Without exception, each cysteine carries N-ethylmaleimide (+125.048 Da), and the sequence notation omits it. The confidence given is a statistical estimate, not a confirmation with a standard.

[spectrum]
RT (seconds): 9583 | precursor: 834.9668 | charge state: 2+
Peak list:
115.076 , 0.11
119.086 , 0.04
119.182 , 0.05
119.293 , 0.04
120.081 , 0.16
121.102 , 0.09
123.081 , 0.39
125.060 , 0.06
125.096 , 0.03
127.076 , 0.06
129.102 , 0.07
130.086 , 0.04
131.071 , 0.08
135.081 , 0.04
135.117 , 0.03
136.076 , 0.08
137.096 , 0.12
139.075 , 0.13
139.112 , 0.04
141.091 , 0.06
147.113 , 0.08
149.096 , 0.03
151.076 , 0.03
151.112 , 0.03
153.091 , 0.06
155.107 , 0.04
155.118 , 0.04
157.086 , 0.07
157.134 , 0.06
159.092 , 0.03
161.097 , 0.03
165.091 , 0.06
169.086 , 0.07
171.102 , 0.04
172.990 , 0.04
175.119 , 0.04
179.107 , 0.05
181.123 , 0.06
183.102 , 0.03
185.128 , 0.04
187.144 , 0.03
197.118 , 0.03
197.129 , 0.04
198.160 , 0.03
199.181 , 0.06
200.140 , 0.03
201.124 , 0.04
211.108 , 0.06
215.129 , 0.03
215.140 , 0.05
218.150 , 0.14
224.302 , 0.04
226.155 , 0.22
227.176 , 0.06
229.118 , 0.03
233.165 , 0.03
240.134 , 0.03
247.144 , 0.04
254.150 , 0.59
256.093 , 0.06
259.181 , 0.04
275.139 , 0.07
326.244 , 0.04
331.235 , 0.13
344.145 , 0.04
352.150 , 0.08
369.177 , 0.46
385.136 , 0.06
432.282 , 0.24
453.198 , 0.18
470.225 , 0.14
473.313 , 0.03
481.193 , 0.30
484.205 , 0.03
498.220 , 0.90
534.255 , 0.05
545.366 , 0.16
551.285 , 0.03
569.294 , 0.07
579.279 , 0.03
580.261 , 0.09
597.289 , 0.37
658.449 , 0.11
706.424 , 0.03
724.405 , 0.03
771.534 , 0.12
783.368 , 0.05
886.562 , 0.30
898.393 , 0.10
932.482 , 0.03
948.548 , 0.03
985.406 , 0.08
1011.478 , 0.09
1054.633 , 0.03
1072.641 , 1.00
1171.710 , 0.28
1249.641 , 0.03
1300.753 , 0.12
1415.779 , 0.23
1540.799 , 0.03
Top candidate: (+26.02)-INDEVWDLLLTLAK (0.80) / anything else (0.20)
Precursor neutral mass: 1667.919 Da
Fragment annotation: y1 = 147.113, y2 = 218.150, y3 = 331.235, y4 = 432.282, y5 = 545.366, y6 = 658.449, y7 = 771.534, y8 = 886.562, y9 = 1072.641, y10 = 1171.710, y11 = 1300.753, y12 = 1415.779, b2 = 254.150, b3 = 369.177, b4 = 498.220, b5 = 597.289, b6 = 783.368, b7 = 898.393, b8 = 1011.478, y1-18 = 129.102, y1-17 = 130.086, y2-18 = 200.140, y2-17 = 201.124, y9-18 = 1054.633, b3-17 = 352.150, b4-17 = 481.193, b5-18 = 579.279, b5-17 = 580.261, a2 = 226.155, a4 = 470.225, a5 = 569.294, int. LA-28 = 157.134, int. LA = 185.128, int. LT-28 = 187.144, int. LT-18 = 197.129, int. LL-28 = 199.181, int. EV-18 = 211.108, int. LT = 215.140, int. LL = 227.176, int. EV = 229.118, int. DEV = 344.145, imm. W = 159.092

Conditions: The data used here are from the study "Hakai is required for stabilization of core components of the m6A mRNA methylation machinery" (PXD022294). Taxonomy: Drosophila melanogaster. Sample conditions: strain: S2R+; material: cells; silac mix: Hakai knockdown (heavy) vs lacZ control knockdown (light), forward. The enzyme used for digestion was trypsin. The instrument in this experiment was Q Exactive Plus; ions were fragmented by HCD.